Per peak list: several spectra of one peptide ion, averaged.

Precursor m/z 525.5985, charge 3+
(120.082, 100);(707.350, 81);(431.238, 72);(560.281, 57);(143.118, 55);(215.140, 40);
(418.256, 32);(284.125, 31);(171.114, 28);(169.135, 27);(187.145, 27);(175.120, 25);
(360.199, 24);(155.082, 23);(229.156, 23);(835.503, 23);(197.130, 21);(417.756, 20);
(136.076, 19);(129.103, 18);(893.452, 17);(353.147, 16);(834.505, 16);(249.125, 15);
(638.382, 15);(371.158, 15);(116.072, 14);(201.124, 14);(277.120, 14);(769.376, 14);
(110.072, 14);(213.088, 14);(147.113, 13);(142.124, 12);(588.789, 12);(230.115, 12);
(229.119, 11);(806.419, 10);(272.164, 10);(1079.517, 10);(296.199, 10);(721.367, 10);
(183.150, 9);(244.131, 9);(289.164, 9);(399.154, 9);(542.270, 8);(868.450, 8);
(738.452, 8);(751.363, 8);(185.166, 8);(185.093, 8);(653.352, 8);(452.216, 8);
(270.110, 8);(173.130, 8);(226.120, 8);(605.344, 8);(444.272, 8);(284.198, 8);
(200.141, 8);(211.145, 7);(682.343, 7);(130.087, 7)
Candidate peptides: {"GLIDPGESVFEAANR": "99%"}
Share of listed intensity explained: 59%
Assignments:
| m/z | ion |
|---|---|
| 120.08 | imm(F) |
| 143.12 | a2 |
| 155.08 | int(PG) |
| 171.11 | b2 |
| 175.12 | y1 |
| 185.09 | int(DP-CO) |
| 201.12 | int(ID-CO) |
| 213.09 | int(DP) |
| 229.12 | int(ID) |
| 249.13 | int(FE-CO) |
| 270.11 | int(DPG) |
| 277.12 | int(FE) |
| 284.13 | int(PGE) |
| 284.20 | b3 |
| 289.16 | y2 |
| 360.20 | y3 |
| 371.16 | int(PGES) |
| 399.15 | int(DPGE) |
| 431.24 | y4 |
| 542.27 | y5-H2O |
| 560.28 | y5 |
| 588.79 | y11^2 |
| 682.34 | b7 |
| 707.35 | y6 |
| 751.36 | b8-H2O |
| 769.38 | b8 |
| 806.42 | y7 |
| 868.45 | b9 |
| 893.45 | y8 |
| 1079.52 | y10 |

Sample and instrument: This one is from Escherichia coli. These are HCD spectra.